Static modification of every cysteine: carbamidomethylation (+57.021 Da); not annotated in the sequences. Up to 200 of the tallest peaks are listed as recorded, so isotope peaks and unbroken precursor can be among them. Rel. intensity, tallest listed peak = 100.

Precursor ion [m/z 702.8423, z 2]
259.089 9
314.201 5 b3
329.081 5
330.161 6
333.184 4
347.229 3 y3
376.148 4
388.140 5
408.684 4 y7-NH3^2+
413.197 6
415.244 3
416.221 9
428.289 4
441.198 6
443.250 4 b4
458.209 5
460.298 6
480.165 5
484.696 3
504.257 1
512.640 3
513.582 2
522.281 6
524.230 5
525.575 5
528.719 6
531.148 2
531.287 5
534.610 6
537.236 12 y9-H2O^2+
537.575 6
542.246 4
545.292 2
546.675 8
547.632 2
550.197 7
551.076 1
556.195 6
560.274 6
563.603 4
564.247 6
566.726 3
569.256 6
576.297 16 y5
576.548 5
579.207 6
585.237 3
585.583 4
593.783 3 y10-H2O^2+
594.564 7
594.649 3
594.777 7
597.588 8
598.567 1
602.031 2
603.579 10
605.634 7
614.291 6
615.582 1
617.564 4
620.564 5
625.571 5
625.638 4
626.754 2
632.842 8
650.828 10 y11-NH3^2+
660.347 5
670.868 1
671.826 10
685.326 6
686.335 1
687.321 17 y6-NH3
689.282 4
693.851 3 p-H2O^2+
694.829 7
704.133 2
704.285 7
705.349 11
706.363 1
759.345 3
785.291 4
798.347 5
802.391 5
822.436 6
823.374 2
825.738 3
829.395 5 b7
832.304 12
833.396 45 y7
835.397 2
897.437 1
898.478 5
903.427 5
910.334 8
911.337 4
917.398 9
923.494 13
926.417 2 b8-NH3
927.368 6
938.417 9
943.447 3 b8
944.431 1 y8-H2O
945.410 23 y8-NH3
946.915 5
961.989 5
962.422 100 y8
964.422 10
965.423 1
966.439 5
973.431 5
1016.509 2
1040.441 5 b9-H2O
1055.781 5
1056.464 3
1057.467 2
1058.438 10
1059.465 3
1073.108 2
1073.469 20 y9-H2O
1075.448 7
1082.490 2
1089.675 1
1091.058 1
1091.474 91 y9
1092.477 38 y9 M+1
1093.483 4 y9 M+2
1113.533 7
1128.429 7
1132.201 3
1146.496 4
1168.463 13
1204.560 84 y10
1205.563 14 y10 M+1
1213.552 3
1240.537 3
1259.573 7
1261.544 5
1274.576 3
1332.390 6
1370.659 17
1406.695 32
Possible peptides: {"SLIEEEQNDSLK": 0.99}
Elemental formula: C58H97N15O25; Theoretical neutral mass: 1403.6780 Da; Mass error: -5.7 ppm; Matched intensity: 45%; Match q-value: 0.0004; Order not shown by the fragments: S1-L2, E6-Q7, S10-K12

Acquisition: The peptides result from digestion with trypsin. Acquired on timsTOF Pro.